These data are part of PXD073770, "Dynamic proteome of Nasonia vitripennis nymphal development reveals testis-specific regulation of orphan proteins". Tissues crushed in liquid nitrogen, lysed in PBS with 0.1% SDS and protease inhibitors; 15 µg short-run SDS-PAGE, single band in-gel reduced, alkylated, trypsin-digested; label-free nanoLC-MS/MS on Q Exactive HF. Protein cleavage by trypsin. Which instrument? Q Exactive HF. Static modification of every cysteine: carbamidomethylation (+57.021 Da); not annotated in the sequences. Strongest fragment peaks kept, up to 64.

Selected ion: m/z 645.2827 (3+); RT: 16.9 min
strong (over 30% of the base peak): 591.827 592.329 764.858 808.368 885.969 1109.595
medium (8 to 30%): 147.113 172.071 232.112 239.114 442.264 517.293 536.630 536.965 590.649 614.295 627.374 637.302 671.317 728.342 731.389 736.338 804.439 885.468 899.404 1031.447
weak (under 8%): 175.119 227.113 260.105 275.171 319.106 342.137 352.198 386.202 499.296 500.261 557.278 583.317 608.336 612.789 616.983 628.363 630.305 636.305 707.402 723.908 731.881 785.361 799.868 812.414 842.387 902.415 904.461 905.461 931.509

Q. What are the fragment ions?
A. y1 +R at 175.12 | y5 at 500.26 | y6 +G at 557.28 | y7 +G at 614.30 | y8 +G at 671.32 | y9 +G at 728.34 | y10 +G at 785.36 | y11 +G at 842.39 | y12 +G at 899.40 | y15 2+ +RGF at 630.31 | y17 2+ +PD at 736.34 | y18 2+ +G at 764.86 | y19 2+ +S at 808.37 | b3 +GGG at 172.07 | b4 +M[+15.9949] at 319.11 | y19-NH3 2+ at 799.87 | b5-CH4SO at 342.14

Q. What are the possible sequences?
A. GGGM[+15.9949]SGPDRGFGGGGGGGGGNPR
P(correct): 99%

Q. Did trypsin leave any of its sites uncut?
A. 1; cleavage was missed after R9.

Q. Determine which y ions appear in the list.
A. y1, y5, y6, y7, y8, y9, y10, y11, y12, y15, y17, y18 and y19.